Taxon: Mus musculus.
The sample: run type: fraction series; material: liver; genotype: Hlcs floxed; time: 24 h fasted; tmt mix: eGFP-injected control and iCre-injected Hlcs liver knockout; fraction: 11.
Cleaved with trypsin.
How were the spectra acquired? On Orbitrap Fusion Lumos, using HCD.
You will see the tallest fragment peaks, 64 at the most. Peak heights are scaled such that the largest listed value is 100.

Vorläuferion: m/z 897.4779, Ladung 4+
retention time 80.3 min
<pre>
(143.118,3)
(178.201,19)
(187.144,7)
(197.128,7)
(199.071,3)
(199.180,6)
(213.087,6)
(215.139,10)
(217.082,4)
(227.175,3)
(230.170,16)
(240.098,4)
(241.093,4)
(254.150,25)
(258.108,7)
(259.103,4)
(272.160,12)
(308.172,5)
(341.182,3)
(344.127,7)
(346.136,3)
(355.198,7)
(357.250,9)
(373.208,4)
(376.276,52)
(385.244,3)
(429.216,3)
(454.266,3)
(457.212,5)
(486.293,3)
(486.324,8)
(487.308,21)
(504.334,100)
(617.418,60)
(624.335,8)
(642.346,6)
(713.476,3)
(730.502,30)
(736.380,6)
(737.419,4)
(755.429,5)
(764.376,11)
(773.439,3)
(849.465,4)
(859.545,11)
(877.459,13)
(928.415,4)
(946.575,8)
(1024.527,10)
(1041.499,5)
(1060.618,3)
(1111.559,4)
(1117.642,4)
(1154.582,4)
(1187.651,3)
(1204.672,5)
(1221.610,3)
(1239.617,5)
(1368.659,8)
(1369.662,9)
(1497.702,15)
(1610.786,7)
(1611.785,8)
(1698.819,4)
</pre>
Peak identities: 187.144 a_2, 197.128 b_2-H2O, 199.071 int SE-H2O, 199.180 int IL-CO, 213.087 int PD, 215.139 b_2, 217.082 int SE, 227.175 int IL, 230.170 whole tag, 240.098 int QE-H2O, 241.093 int SGN-H2O, 254.150 b_3-H2O, 258.108 int QE, 259.103 int SGN, 272.160 b_3, 308.172 int LGH, 344.127 int PDM, 346.136 int SGNS, 357.250 a_4, 373.208 int TGLT, 376.276 y_1, 385.244 b_4, 457.212 int IPDM, 486.293 b_5, 486.324 y_2-H2O, 487.308 y_2-NH3, 504.334 y_2, 617.418 y_3, 642.346 b_7-H2O, 713.476 y_4-NH3, 730.502 y_4, 755.429 b_8-H2O, 773.439 b_8, 859.545 y_5, 946.575 y_6, 1060.618 y_7, 1117.642 y_8, 1187.651 y_9-NH3, 1204.672 y_9
Putative IDs: {"LTGLTSSIPDMILGHLFSQEELSGNSELIQK[+229.1629]": "fairly high"}
Error: +0.6 ppm | Intensity explained: 74% | Bonds covered: 14 of 30 | From protein: Protein NDRG2 (Ndrg2, Q9QYG0) | Measured neutral mass: 3585.882 Da | Stretches of unproven order: L1-T2, S6-I8, P9-L22